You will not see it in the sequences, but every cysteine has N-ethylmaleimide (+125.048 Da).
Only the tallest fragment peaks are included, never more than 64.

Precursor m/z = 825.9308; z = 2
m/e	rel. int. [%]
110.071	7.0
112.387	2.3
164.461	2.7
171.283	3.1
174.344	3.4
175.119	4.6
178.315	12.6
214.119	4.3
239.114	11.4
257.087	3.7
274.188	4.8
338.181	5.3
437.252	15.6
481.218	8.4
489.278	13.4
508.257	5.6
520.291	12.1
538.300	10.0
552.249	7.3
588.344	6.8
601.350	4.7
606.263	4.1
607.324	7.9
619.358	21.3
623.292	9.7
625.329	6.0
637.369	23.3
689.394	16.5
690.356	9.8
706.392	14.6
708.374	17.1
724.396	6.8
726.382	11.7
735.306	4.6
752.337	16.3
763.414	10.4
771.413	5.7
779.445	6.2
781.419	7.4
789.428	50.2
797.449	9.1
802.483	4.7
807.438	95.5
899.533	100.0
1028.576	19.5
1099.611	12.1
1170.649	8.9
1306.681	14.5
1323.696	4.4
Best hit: VNNHSAEPITVTNVR
ID confidence: 0.50
Could also be: VNNHASEPITVTNVR (0.25)
Two adjacent residues could be the other way round.
Measured neutral mass: 1649.847 Da
Fragment assignments, assuming the first: 110.071: Imm-H, 175.119: y1, 214.119: b2, 274.188: y2, 489.278: y4, 552.249: b5, 588.344: y5, 606.263: b6-NH3, 623.292: b6, 689.394: y6, 735.306: b7-NH3, 752.337: b7, 802.483: y7, 899.533: y8, 1028.576: y9, 1099.611: y10, 1306.681: y12-NH3, 1323.696: y12

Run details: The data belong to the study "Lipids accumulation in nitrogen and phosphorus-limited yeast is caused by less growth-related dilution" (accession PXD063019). The study covers Yarrowia lipolytica and Rhodotorula toruloides. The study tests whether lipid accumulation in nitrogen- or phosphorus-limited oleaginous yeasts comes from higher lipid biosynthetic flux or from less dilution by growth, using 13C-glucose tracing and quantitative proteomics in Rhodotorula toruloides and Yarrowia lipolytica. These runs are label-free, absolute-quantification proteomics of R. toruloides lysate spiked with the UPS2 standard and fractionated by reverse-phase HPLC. Experimental condition: strain: IFO0880; material: cells; method: label-free data-dependent acquisition, Orbitrap Fusion Lumos. Proteins were proteolysed with trypsin. Fragmentation was carried out by HCD.